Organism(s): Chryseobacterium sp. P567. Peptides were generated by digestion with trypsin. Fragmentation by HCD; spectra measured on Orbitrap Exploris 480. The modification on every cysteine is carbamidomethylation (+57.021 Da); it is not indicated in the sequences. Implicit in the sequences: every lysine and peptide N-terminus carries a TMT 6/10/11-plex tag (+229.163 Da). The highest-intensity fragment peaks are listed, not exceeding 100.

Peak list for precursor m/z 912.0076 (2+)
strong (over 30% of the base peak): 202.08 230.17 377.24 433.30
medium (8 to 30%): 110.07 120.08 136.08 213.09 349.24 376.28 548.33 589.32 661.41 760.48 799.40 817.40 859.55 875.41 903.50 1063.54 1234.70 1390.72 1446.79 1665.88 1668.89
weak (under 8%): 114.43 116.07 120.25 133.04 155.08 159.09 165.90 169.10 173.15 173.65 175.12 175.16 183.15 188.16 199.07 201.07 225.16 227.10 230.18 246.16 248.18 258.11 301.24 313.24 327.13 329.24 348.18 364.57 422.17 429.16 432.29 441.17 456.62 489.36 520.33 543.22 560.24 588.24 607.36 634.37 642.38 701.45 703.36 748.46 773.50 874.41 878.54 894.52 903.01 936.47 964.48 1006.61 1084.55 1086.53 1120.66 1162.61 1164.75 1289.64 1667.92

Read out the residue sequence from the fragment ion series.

Precursor neutral mass is 1822.001 Da (m/z 912.0076, charge state 2+).

y series | from C-terminus | start H2O + H+ (19.018):
y1 376.28: +357.26 = K(+229.16)
y2 433.30: +57.02 = G
y3 548.33: +115.03 = tentatively D
y4 661.41: +113.08 = L/I
y5 760.48: +99.07 = V
y6 859.55: +99.07 = V
y7 1006.61: +147.06 = F
y8 1120.66: +114.05 = N
y9 1234.70: +114.04 = N
y11 1446.79: +212.09 = a gap consistent with D + P
Remainder from the last y ion to MH+: 376.22 = F with the terminal +229.16

The b ladder begins at 1.007 (a proton) and is read from the N-terminus:
b1 377.24: +376.23 = F with the terminal +229.16
b3 589.32: +212.08 = a gap consistent with D + P
b4 703.36: +114.04 = N
b5 817.40: +114.04 = N
b6 964.48: +147.08 = F
b7 1063.54: +99.06 = V
b8 1162.61: +99.07 = V
b10 1390.72: +228.11 = a gap consistent with D + L/I, or E + V, or M + P
Final b -> MH+ less water: 414.28 = a gap consistent with G + K(+229.16)

So far the sequence reads F[212.08]NNFVVL[115.03]GK, with masses in place of the unread parts. L is written for L/I.

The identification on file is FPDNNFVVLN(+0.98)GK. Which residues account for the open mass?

PD weighs 212.080, for the gap of 212.08.
N(+0.98) weighs 115.027, for the gap of 115.03.
The peptide's calculated mass is 1822.003 Da.

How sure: 99%
Ion assignments:
376.28: y_1
433.30: y_2
548.33: y_3
661.41: y_4
760.48: y_5
859.55: y_6
1006.61: y_7
1120.66: y_8
1234.70: y_9
1446.79: y_11
377.24: b_1
589.32: b_3
703.36: b_4
817.40: b_5
964.48: b_6
1063.54: b_7
1162.61: b_8
1390.72: b_10
349.24: a_1
936.47: a_6
903.01: p-H2O(2+)
903.50: p-NH3(2+)
213.09: internal PD
327.13: internal PDN
441.17: internal PDNN
588.24: internal PDNNF
120.08: immonium F
230.17: whole tag